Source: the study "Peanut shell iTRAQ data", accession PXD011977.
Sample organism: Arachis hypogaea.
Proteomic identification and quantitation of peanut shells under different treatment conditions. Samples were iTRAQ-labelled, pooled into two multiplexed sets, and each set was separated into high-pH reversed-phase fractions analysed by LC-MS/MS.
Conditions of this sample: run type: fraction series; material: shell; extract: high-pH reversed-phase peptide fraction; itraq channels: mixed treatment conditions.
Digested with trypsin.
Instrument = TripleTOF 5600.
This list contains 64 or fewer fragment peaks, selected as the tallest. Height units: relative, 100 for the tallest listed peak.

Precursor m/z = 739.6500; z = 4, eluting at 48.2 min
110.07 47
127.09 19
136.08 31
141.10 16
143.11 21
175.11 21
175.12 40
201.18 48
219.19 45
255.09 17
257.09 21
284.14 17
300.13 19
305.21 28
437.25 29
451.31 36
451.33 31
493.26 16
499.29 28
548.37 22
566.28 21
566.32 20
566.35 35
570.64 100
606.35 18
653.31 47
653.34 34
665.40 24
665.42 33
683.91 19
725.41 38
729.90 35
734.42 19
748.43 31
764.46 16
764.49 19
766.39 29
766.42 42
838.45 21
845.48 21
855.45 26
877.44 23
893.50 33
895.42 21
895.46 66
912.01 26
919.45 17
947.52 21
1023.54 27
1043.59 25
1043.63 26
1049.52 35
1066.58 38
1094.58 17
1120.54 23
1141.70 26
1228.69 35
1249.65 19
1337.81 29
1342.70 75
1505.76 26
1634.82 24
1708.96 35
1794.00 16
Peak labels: y1 +K[iTRAQ8plex] 451.31; y2 +D 566.35; y3 +V 665.42; y4 +V 764.49; b5^2 437.25; b7 +VA 1043.59; b10 +PSD 1342.70; b11 +Y 1505.76; b12 +E 1634.82; b16-NH3^2 1023.54; imm(H) 110.07; imm(Y) 136.08; tag ion 305.21
Likeliest peptide: [iTRAQ8plex]-NLHGFVAPSDYETTLIEVVDK[iTRAQ8plex] (confidence 0.90)
Formula: C120[13C]14H211N31[15N]2O41 | Calculated monoisotopic mass: 2954.5851 Da | Share of listed intensity explained: 23% | Bonds covered: 9 of 20 | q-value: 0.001 | Neutral mass: 2954.571 Da | Peptide ends: one end was not made by the enzyme